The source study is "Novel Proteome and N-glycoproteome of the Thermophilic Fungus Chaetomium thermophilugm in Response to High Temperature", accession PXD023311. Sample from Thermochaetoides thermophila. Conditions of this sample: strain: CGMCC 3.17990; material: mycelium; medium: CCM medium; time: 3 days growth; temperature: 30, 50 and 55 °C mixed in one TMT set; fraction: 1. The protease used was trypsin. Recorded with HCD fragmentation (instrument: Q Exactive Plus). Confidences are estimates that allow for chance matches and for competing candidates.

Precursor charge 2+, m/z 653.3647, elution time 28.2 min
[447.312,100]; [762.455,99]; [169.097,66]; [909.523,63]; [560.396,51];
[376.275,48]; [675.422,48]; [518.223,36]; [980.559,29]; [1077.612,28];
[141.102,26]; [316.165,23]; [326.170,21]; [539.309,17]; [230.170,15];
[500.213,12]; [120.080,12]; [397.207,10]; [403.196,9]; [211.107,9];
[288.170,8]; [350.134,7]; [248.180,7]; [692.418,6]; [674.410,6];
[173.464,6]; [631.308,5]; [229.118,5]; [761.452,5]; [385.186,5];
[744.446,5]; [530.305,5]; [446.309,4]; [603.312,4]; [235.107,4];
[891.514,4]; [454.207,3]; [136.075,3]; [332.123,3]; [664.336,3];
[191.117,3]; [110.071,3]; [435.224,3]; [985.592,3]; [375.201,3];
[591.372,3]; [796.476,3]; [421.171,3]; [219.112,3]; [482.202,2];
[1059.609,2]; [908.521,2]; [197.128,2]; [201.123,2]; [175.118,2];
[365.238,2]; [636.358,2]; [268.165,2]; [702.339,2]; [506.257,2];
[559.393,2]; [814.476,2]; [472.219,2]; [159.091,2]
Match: [Acetyl]-SVPAFSDIAK[TMT6plex], probability 99%
Modified residues: acetylation on the N-terminus and a TMT 6/10/11-plex tag on K10
Chemical formula: C57[13C]4H97N12[15N]O18
Calculated monoisotopic mass: 1304.7179 Da
Share of listed intensity explained: 88%
Backbone bonds with an ion: 8 of 9
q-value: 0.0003
Source protein: Mitochondrial outer membrane protein porin (CTHT_0063120, G0SEB1)
Position in protein: 2-11
Taxon: Chaetomium thermophilum
Peak assignments:
[447.312,100] [y2]; [762.455,99] [y5]; [169.097,66] [PA internal]; [909.523,63] [y6]; [560.396,51] [y3];
[376.275,48] [y1]; [675.422,48] [y4]; [518.223,36] [PAFSD internal]; [980.559,29] [y7]; [1077.612,28] [y8];
[141.102,26] [PA-28 internal]; [316.165,23] [PAF internal]; [326.170,21] [b3]; [539.309,17] [y8^2+]; [230.170,15] [intact tag];
[500.213,12] [?]; [120.080,12] [Imm-F]; [397.207,10] [b4]; [403.196,9] [PAFS internal]; [211.107,9] [b2-18];
[288.170,8] [?]; [350.134,7] [FSD internal]; [248.180,7] [?]; [692.418,6] [?]; [674.410,6] [?];
[173.464,6] [?]; [631.308,5] [b6]; [229.118,5] [b2]; [761.452,5] [?]; [385.186,5] [?];
[744.446,5] [y5-18]; [530.305,5] [y8-18^2+]; [446.309,4] [?]; [603.312,4] [a6]; [235.107,4] [FS internal];
[891.514,4] [y6-18]; [454.207,3] [?]; [136.075,3] [?]; [332.123,3] [FSD-18 internal]; [664.336,3] [?];
[191.117,3] [AF-28 internal]; [110.071,3] [?]; [435.224,3] [?]; [985.592,3] [?]; [375.201,3] [?];
[591.372,3] [?]; [796.476,3] [?]; [421.171,3] [AFSD internal]; [219.112,3] [AF internal]; [482.202,2] [?];
[1059.609,2] [y8-18]; [908.521,2] [?]; [197.128,2] [VP internal]; [201.123,2] [a2]; [175.118,2] [?];
[365.238,2] [?]; [636.358,2] [?]; [268.165,2] [VPA internal]; [702.339,2] [?]; [506.257,2] [?];
[559.393,2] [?]; [814.476,2] [?]; [472.219,2] [?]; [159.091,2] [?]